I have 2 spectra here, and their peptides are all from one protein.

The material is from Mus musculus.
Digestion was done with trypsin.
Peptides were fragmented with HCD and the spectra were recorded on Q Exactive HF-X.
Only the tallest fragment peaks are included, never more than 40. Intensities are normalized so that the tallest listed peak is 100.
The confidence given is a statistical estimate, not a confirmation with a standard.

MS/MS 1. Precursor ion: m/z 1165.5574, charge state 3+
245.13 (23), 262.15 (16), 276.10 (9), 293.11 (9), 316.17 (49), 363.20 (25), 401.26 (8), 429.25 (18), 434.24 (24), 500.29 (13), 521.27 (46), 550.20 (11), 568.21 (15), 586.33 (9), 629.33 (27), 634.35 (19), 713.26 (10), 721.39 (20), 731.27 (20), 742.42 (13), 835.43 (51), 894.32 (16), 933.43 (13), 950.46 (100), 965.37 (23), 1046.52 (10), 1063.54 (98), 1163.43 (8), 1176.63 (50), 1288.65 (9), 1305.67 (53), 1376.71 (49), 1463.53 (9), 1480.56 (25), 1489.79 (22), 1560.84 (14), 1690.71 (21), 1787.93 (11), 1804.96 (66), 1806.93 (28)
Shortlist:
1. SGMYEYYASEGQNPLPFALAELIDNSLSATSR	99%
Labelled peaks:
mz,ion
950.46,y9
1063.54,y10
1804.96,y17
1305.67,y12
835.43,y8
1176.63,y11
316.17,PFA internal
1376.71,y13
521.27,y5
629.33,PFALAE internal
363.20,y3
1480.56,b13
434.24,y4
245.13,PF internal
965.37,b8
1489.79,y14
1690.71,b15
731.27,b6
721.39,y7
634.35,y6
429.25,LPFA internal
262.15,y2
568.21,b5
1560.84,y15
500.29,PFALA internal
933.43,y9-NH3
1787.93,y17-NH3
550.20,b5-H2O
1046.52,y10-NH3
713.26,b6-H2O
293.11,YE internal
1288.65,y12-NH3
276.10,b3
1163.43,b10-H2O

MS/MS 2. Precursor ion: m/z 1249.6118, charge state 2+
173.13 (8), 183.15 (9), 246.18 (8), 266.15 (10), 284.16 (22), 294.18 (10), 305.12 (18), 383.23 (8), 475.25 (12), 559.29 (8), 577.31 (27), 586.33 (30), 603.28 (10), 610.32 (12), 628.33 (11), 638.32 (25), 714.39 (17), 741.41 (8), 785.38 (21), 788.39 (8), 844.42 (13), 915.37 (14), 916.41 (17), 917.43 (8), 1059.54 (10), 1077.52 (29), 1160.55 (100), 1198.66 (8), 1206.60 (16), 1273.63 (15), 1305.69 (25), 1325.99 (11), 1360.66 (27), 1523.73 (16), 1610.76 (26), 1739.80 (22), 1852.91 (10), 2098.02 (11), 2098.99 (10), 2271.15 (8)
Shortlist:
1. LSTVSGTLESYSLPFMFYNDVK	99%
Labelled peaks:
mz,ion
1160.55,y9
1360.66,y11
1610.76,y13
638.32,y5
284.16,b3-H2O
1739.80,y14
785.38,y6
1523.73,y12
1273.63,y10
475.25,y4
628.33,b7-H2O
1852.91,y15
383.23,b4-H2O
741.41,b8-H2O
246.18,y2
173.13,a2

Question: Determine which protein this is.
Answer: Structural maintenance of chromosomes flexible hinge domain-containing protein 1 (Smchd1, Q6P5D8).